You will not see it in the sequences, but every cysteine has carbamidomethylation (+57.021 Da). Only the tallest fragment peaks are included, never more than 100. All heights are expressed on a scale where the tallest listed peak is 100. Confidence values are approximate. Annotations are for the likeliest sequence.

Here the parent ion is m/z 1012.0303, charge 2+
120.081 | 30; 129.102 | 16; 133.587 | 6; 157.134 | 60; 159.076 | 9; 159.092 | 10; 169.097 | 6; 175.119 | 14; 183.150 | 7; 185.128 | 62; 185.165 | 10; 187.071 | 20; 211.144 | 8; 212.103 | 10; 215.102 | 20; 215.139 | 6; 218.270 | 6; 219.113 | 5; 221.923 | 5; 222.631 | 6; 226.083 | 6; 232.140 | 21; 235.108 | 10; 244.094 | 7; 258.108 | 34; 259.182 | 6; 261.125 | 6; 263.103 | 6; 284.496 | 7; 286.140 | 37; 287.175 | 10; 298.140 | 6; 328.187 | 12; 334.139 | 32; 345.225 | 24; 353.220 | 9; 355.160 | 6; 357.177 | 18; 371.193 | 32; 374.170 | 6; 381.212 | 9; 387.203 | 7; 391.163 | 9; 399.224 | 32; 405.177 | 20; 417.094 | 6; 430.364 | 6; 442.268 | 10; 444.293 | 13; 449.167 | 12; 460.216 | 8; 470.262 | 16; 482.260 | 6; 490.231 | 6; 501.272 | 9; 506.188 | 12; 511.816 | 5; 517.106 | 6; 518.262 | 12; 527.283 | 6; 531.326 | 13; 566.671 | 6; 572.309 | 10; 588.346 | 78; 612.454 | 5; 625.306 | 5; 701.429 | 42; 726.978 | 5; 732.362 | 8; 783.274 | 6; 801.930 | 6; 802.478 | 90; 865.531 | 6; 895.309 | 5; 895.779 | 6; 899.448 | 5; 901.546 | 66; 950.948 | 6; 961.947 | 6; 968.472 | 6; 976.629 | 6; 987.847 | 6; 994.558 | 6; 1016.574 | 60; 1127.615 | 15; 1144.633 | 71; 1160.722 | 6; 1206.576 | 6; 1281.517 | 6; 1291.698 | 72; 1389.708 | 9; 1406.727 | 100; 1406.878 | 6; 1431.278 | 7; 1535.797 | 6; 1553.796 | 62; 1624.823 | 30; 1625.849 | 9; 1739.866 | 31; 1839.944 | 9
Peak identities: y(1)+ (175.119), y(2)+ (232.140), y(3)+ (345.225), y(4)+ (444.293), y(5)+ (531.326), y(6)+ (588.346), y(7)+ (701.429), y(8)+ (802.478), y(9)+ (901.546), y(10)+ (1016.574), y(11)+ (1144.633), y(12)+ (1291.698), y(13)+ (1406.727), y(14)+ (1553.796), y(15)+ (1624.823), y(16)+ (1739.866), b(2)+ (185.128), b(4)+ (399.224), b(5)+ (470.262), b(7)+ (732.362), y(9)-H2O++ (442.268), y(11)-NH3+ (1127.615), y(13)-NH3+ (1389.708), y(14)-H2O+ (1535.797), b(4)-H2O+ (381.212), a(2)+ (157.134), int. DA-CO (159.076), int. DA (187.071), int. VD (215.102), int. TL (215.139), int. AF (219.113), int. FD-CO (235.108), int. QD (244.094), int. FD (263.103), int. VDA (286.140), int. LVD (328.187), int. DAF (334.139), int. DFQ (391.163), int. DAFD (449.167), int. FQDV (490.231), int. DFQD (506.188), imm(F) (120.081)
Candidate: ALVDAFDFQDVTLGSVLGR
Estimated confidence: almost certain
Source protein: Peroxisomal acyl-coenzyme A oxidase 1 (ACOX1, Q15067)
Position in protein: 605-623
Organism: Homo sapiens
Precursor neutral mass: 2022.046 Da
Order not fixed by the main ion series: A1-L2

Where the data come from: The sample was obtained from Homo sapiens. Recorded for this sample: clinical group: histologically normal; time: adult; material: monocytes; extract: basic reversed-phase peptide fractionation; method: basic reversed-phase fractionation, LTQ Orbitrap Elite; fraction: 04. The fragments were produced by HCD.